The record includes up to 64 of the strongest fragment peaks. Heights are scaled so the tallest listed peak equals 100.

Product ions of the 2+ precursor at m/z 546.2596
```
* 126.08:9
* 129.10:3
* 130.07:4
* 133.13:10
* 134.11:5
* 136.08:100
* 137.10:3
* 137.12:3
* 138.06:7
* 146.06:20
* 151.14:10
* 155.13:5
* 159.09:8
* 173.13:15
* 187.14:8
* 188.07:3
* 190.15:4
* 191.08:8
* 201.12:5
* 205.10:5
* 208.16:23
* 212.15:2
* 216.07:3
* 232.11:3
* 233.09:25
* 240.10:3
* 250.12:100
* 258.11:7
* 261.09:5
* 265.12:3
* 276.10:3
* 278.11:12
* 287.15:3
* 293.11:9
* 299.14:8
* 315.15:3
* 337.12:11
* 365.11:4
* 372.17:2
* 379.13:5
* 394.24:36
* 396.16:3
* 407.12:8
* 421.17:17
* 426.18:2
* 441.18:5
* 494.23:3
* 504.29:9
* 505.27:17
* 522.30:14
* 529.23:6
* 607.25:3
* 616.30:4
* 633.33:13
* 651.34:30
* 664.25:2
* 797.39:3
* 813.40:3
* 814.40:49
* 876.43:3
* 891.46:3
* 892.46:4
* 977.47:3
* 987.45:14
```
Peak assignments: 151.14 is y1+ | 208.16 is y2+ | 394.24 is y3+ | 522.30 is y4+ | 651.34 is y5+ | 814.40 is y6+ | 977.47 is y7+ | 278.11 is b2+ | 441.18 is b3+ | 133.13 is y1-H2O+ | 134.11 is y1-NH3+ | 190.15 is y2-H2O+ | 504.29 is y4-H2O+ | 505.27 is y4-NH3+ | 633.33 is y5-H2O+ | 261.09 is b2-NH3+ | 250.12 is a2+ | 240.10 is internal EQ-H2O | 258.11 is internal EQ | 265.12 is internal YE-CO | 287.15 is internal QW-CO | 293.11 is internal YE | 315.15 is internal QW | 372.17 is internal QWG | 421.17 is internal YEQ | 607.25 is internal YEQW | 136.08 is imm(Y) | 159.09 is imm(W)
Proposed sequence: NYYEQWGK(+4.03)
Confidence: very strong, 99%
Alternative assignments: none
PTMs: a SILAC label on K8
Chemical formula: C51H62[2H]4N12O15
Error: +2.3 ppm
Intensity explained: 69%
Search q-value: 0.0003
Precursor neutral mass: 1090.505 Da
Stretches of unproven order: none

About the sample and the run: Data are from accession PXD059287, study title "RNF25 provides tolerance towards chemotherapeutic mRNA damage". The sample was taken from Homo sapiens. Sample details: strain: HAP1; material: cells; dose: 5 µM; time: 4 hours; extract: diGly (ubiquitin remnant) peptide enrichment. Digestion: trypsin. MS2 spectra: HCD, acquired on Q Exactive Plus.